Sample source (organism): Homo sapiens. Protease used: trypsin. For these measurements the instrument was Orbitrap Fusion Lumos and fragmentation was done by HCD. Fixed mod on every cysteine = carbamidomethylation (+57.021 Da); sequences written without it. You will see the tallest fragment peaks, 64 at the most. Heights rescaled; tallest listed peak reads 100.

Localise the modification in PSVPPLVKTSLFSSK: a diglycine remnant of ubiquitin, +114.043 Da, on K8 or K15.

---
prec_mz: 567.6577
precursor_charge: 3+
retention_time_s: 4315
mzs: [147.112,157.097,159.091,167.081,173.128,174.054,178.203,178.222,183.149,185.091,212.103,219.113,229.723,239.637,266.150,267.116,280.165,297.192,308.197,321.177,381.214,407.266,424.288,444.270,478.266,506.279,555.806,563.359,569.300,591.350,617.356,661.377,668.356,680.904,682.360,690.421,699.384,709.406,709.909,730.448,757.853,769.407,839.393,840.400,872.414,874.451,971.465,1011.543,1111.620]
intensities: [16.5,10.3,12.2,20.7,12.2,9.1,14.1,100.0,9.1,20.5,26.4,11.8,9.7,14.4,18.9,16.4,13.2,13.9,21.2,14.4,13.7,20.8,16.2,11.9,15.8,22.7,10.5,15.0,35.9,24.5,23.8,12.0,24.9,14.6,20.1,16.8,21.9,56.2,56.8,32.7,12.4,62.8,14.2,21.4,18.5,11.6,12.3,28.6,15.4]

There is a fit between b11^2 at 617.356, y6 at 668.356 and y7 at 769.407 and K8, and none between b11^2 at 617.356, y6 at 668.356 and y7 at 769.407 and K15. The modified site is K8, giving PSVPPLVK(gg)TSLFSSK.

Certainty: secure, 99%
Matched peaks: 147.112 = y1 | 157.097 = a2 | 167.081 = b2-H2O | 185.091 = b2 | 266.150 = b3-H2O | 308.197 = PPL internal | 321.177 = y3 | 381.214 = b4 | 407.266 = VPPL internal | 478.266 = b5 | 506.279 = y8^2 | 555.806 = y9^2 | 591.350 = b6 | 617.356 = b11^2 | 668.356 = y6 | 690.421 = b7 | 709.406 = y12^2 | 709.909 = y12^2 13C | 769.407 = y7 | 1011.543 = y8